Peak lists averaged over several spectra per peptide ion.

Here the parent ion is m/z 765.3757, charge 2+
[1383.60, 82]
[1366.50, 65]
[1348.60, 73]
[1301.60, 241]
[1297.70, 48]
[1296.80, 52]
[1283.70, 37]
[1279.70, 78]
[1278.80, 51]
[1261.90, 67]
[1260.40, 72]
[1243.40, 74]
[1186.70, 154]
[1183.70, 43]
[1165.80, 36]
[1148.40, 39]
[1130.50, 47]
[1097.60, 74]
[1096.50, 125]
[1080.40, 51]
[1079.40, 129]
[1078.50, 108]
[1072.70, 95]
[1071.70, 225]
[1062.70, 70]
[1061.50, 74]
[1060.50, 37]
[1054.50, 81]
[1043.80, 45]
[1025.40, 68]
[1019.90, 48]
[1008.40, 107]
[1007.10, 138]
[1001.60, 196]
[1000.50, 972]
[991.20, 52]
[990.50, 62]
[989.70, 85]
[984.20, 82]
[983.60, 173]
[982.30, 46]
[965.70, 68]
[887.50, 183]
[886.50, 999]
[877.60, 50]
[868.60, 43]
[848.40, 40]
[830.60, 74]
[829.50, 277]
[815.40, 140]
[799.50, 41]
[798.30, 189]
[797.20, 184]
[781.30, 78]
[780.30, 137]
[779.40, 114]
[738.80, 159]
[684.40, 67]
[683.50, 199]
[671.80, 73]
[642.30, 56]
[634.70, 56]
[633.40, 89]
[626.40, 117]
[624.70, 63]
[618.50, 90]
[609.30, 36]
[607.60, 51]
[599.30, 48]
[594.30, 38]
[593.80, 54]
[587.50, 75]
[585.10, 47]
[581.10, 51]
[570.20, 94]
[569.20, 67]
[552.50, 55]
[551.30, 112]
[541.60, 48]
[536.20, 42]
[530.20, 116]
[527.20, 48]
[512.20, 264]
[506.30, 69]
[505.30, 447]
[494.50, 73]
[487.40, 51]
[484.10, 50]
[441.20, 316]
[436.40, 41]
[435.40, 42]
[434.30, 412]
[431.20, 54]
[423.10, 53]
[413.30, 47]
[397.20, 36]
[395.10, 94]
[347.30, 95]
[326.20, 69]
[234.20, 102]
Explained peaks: y(2) (234.20), y(3) (347.30), y(4) (434.30), y(5) (505.30), y(6) (618.50), y(8) (829.50), y(9) (886.50), y(10) (1000.50), y(11) (1071.70), y(12) (1186.70), y(12)^2 (593.80), y(13) (1301.60), b(5) (530.20), b(8) (815.40), b(10) (1025.40), b(11) (1096.50), b(14) (1383.60), y(10)-NH3 (983.60), y(11)-NH3 (1054.50), y(13)-H2O (1283.70), b(3)-H2O (326.20), b(4)-H2O (441.20), b(5)-H2O (512.20), b(6)-H2O (626.40), b(8)-NH3 (798.30), b(10)-NH3 (1008.40), b(11)-H2O (1078.50), b(11)-NH3 (1079.40), a(4) (431.20), y(4)+i (435.40), y(5)+i (506.30), y(8)+i (830.60), y(9)+i (887.50), y(10)+i (1001.60), y(11)+i (1072.70), b(11)-NH3+i (1080.40), b(11)+i (1097.60)
Candidate peptides: {"EVDDANGNPIASLSK": 0.99}
Modifications: none
Elemental formula: C63H104N18O26
Calculated monoisotopic mass: 1528.7369 Da
Intensity explained: 62%
Organism: Schizosaccharomyces pombe
Stretches of unproven order: E1-V2

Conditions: The sample derives from Schizosaccharomyces pombe. Fragment ions were generated by CID. Fragment masses are of low resolution, good to about 0.5 m/z.